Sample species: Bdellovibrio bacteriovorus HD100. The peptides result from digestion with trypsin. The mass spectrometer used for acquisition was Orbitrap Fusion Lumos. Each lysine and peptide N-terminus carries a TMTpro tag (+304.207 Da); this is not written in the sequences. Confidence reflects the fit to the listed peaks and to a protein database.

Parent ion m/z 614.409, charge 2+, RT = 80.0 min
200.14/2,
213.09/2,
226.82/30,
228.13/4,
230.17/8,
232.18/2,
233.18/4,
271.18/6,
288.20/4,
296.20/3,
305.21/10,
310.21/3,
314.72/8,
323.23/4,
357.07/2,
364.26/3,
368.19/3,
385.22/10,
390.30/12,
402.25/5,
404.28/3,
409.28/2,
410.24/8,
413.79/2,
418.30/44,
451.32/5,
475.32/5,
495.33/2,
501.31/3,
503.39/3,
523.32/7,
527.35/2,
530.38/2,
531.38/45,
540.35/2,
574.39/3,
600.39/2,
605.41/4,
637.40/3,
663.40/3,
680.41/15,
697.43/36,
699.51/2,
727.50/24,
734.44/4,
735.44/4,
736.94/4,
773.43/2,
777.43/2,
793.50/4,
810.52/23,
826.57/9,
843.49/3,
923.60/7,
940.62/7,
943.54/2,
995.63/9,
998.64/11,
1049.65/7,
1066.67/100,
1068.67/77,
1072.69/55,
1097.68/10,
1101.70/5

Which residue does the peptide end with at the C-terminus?
Arginine (R).

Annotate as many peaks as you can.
{"288.20": "y2", "402.25": "y3", "501.31": "y4", "600.39": "y5", "697.43": "y6", "810.52": "y7", "418.30": "b1", "531.38": "b2", "727.50": "b4", "826.57": "b5", "940.62": "b6", "271.18": "y2-NH3", "385.22": "y3-NH3", "680.41": "y6-NH3", "793.50": "y7-NH3", "390.30": "a1", "503.39": "a2", "699.51": "a4", "605.41": "p-H2O++", "296.20": "int PVV", "310.21": "int IPV", "409.28": "int IPVV", "410.24": "int PVVN", "523.32": "int PVVNL", "305.21": "cleaved tag"}

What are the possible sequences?
IIPVVNLR
How sure: high, 99%

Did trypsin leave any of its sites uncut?
Missed cleavages: none.

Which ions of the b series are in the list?
b1, b2, b4, b5 and b6.